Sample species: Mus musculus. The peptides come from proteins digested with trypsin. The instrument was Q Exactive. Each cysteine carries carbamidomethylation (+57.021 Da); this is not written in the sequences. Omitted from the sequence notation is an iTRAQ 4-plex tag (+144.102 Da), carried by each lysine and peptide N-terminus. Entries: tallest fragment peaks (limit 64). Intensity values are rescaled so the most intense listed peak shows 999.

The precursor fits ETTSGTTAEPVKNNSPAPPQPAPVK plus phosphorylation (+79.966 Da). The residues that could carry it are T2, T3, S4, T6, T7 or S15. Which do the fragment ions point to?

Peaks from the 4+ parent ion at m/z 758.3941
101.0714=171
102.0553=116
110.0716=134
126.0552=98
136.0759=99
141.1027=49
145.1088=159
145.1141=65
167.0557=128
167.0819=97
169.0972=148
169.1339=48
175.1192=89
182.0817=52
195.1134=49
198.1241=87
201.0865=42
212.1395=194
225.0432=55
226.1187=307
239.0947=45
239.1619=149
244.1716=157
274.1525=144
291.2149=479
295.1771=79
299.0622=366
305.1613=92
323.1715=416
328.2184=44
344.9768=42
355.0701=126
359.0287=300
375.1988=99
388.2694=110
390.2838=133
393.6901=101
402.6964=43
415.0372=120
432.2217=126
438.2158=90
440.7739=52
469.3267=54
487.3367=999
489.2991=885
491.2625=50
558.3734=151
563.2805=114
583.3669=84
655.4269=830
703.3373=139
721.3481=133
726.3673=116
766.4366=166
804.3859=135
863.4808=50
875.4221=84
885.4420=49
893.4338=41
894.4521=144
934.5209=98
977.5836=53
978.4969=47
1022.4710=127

Evidence: b_8 at 893.4338 and b_9 at 1022.4710. Fits S15. Does not fit T7. Agreement with b_6 at 721.3481, b_8 at 893.4338 and b_9 at 1022.4710 is found for S15 but not for T6. Agreement with b_4 at 563.2805, b_6 at 721.3481 and b_9 at 1022.4710 is found for S15 but not for S4. The answer is S15, corresponding to ETTSGTTAEPVKNNS[Phospho]PAPPQPAPVK.

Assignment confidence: 0.98
Labelled peaks: 101.0714 = immonium Q | 102.0553 = immonium E | 141.1027 = int(PA-CO) | 145.1088 = intact tag | 169.0972 = int(PA) | 195.1134 = int(PP) | 198.1241 = int(PQ-CO) | 201.0865 = int(AE) | 226.1187 = int(PQ) | 244.1716 = y_3 2+ | 274.1525 = b_1 | 291.2149 = y_1 | 323.1715 = int(PPQ) | 328.2184 = y_5 2+ | 375.1988 = b_2 | 390.2838 = y_2 | 440.7739 = y_7 2+ | 469.3267 = y_3-H2O | 487.3367 = y_3 | 489.2991 = y_8 2+ | 491.2625 = int(PAPPQ) | 558.3734 = y_4 | 563.2805 = b_4 | 583.3669 = int(PVKN) | 655.4269 = y_5 | 703.3373 = b_6-H2O | 721.3481 = b_6 | 804.3859 = b_7-H2O | 875.4221 = b_8-H2O | 893.4338 = b_8 | 894.4521 = b_15-H3PO4 2+ | 977.5836 = y_8 | 978.4969 = b_17-H3PO4 2+ | 1022.4710 = b_9